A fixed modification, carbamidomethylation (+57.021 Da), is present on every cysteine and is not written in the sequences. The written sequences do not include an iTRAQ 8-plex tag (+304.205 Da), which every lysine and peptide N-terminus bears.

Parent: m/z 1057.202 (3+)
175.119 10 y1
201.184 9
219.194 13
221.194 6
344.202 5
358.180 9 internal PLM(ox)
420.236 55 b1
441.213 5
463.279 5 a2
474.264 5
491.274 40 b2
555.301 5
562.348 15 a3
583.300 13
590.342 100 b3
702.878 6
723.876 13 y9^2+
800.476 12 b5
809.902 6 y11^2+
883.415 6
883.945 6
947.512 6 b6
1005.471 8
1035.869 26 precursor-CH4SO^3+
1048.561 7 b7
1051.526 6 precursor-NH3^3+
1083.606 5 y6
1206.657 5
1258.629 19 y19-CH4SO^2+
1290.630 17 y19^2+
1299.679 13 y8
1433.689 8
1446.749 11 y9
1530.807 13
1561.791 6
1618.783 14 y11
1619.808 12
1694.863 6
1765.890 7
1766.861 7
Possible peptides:
1) DAVPLM(ox)TLNEFGDFSEEEFKAR [almost certain, 99%]
PTMs: oxidation on M6
Chemical formula: C127[13C]14H217N33[15N]2O45S
Share of listed intensity explained: 72%
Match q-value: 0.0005
Source protein: Cathepsin propeptide inhibitor domain-containing protein (PTTT1_LOCUS477, A0A8J9S156)
Taxon: Phaeodactylum tricornutum
Residues whose order the peaks leave open: P4-L5, L8-F11, G12-D13, S15-E16, E17-A21

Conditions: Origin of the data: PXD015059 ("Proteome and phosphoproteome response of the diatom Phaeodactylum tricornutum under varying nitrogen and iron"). The sample was sourced from Phaeodactylum tricornutum. The sample: material: cells. Proteins were cut into peptides with trypsin. These spectra were measured on LTQ Orbitrap Velos.